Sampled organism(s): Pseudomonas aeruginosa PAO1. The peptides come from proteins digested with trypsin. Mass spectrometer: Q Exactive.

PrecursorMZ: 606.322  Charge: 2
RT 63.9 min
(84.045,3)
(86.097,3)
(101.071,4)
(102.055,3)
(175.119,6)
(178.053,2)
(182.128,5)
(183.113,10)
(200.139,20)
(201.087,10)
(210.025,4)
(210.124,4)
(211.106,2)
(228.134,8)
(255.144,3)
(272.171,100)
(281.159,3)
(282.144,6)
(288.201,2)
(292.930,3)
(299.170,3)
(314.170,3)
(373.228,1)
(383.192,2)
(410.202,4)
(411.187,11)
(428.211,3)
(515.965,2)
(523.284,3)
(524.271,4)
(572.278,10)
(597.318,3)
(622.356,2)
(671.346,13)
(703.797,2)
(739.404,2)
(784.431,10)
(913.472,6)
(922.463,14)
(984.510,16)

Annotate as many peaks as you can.
175.119 (y1 +R) | 272.171 (y2 +P) | 572.278 (y5 +NAD) | 671.346 (y6 +V) | 784.431 (y7 +L) | 913.472 (y8 +E) | 984.510 (y9 +A) | 228.134 (b2 +QV) | 299.170 (b3 +A) | 428.211 (b4 +E) | 255.144 (y2-NH3) | 210.124 (b2-H2O) | 211.106 (b2-NH3) | 281.159 (b3-H2O) | 282.144 (b3-NH3) | 410.202 (b4-H2O) | 411.187 (b4-NH3) | 523.284 (b5-H2O) | 524.271 (b5-NH3) | 622.356 (b6-H2O) | 922.463 (b9-H2O) | 101.071 (a1) | 200.139 (a2) | 597.318 (precursor-H2O(2+)) | 201.087 (int. AE) | 314.170 (int. AEL) | 84.045 (imm. E-H2O) | 86.097 (imm. L/I) | 102.055 (imm. E)

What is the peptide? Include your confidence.
QVAELVNADPR
Match probability: 0.99

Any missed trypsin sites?
No.

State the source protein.
Cysteine desulfurase IscS (iscS, Q9HXI8), residues 57 to 67.

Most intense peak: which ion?
At m/z 272.171 the ion is y2, which denotes the last 2 residues (PR), charge 1+.

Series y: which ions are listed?
y1, y2, y5, y6, y7, y8 and y9.